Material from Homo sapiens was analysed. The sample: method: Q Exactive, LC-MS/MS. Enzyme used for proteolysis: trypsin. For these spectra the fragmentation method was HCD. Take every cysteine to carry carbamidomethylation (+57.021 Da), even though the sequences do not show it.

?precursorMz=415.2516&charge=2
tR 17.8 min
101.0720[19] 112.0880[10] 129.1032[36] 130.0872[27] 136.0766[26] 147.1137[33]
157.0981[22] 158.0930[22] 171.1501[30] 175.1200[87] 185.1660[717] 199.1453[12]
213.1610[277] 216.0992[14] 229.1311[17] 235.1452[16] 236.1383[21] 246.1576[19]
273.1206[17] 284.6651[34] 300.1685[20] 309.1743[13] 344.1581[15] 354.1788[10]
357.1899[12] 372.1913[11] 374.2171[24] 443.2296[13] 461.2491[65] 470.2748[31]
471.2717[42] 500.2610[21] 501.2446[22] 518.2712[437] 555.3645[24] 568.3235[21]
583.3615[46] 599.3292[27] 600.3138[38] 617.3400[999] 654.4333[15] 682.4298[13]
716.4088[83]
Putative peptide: LVVGSQAR
Chance of being right: 0.99
Modified residues: none; Formula: C35H64N12O11; Bond coverage: 7 of 7; Source protein: Urocanate hydratase (UROC1, Q96N76); Protein positions: 503-510; Organism: Homo sapiens; Precursor neutral mass: 828.489 Da
Interpreted peaks:
- y1, 175.1200
- y2, 246.1576
- y3, 374.2171
- y4, 461.2491
- y5, 518.2712
- y6, 617.3400
- y6++, 309.1743
- y7, 716.4088
- b2, 213.1610
- y1-NH3, 158.0930
- y2-NH3, 229.1311
- y3-NH3, 357.1899
- y5-H2O, 500.2610
- y5-NH3, 501.2446
- y6-H2O, 599.3292
- y6-NH3, 600.3138
- y6-H2O++, 300.1685
- a2, 185.1660
- int VG-CO, 129.1032
- int VG, 157.0981
- int VV-CO, 171.1501
- int VV, 199.1453
- int SQ, 216.0992
- int GSQ, 273.1206
- int GSQA, 344.1581
- int VGSQ, 372.1913
- imm(Q), 101.0720
- imm(R-NH3), 112.0880